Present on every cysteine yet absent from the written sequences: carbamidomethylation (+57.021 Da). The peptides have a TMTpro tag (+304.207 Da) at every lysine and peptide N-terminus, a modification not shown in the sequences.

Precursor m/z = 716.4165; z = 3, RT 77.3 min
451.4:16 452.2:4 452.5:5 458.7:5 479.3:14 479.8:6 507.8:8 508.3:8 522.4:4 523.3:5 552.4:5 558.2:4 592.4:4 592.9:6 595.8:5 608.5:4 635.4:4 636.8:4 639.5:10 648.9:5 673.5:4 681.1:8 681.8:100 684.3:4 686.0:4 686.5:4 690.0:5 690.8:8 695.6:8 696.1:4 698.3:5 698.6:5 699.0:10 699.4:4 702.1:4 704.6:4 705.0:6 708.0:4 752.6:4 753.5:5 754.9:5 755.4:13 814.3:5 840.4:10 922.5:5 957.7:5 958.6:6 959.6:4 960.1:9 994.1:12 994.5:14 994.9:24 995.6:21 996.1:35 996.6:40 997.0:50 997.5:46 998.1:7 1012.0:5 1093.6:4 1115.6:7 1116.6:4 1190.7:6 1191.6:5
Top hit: FAPYRDELVLSTK
Confidence in the match: 90%
Mods: only the fixed ones; Calculated mass: 2146.2283 Da; Matched intensity: 9%; Bonds covered: 7 of 12; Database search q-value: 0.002; Observed mass: 2146.228 Da
Peaks accounted for: 451.4 y1 | 552.4 y2 | 639.5 y3 | 752.6 y4 | 1093.6 y7 | 523.3 b2 | 648.9 b8(2+) | 698.3 b9(2+) | 922.5 b5-NH3

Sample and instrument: This one is from Streptomyces formicae. Recorded for this sample: material: whole-cell biomass; medium: SFM agar; time: 5 days growth. Protease: trypsin. MS/MS on Orbitrap Eclipse, fragmentation by CID. Low-resolution MS/MS; allow 0.5 m/z on fragment masses.